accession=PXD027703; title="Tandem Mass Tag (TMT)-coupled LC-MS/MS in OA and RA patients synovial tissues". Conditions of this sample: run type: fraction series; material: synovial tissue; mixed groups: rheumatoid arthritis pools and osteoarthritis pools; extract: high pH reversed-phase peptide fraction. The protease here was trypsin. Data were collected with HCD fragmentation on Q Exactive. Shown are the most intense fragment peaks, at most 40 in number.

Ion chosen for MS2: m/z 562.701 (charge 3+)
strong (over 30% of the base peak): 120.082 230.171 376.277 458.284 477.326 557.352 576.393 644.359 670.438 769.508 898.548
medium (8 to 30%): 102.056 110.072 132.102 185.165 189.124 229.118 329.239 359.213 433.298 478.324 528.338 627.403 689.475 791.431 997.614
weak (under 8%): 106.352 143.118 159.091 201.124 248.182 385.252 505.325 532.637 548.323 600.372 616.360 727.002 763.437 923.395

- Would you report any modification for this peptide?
  Yes. Modification entry: a TMT 6/10/11-plex tag on the N-terminus and a TMT 6/10/11-plex tag on K11.

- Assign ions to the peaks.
  376.277 is y1 +K[TMT6plex]; 477.326 is y2 +T; 576.393 is y3 +V; 689.475 is y4 +L; 329.239 is b1 +[TMT6plex]-V; 557.352 is b3 +LD; 670.438 is b4 +L; 769.508 is b5 +V; 898.548 is b6 +E; 997.614 is b7 +V; 201.124 is int VT; 229.118 is int LD; 102.056 is imm. E; 230.171 is intact tag

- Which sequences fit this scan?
  [TMT6plex]-VLDLVEVLVTK[TMT6plex]
Probability correct: 0.99

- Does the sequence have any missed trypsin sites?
  No.

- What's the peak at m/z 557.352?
  The ion observed at m/z 557.352 is b3. It represents the first 3 residues (VLD), charge 1+.

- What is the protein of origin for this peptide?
  Myb-binding protein 1A (MYBBP1A, Q9BQG0), residues 828 to 838.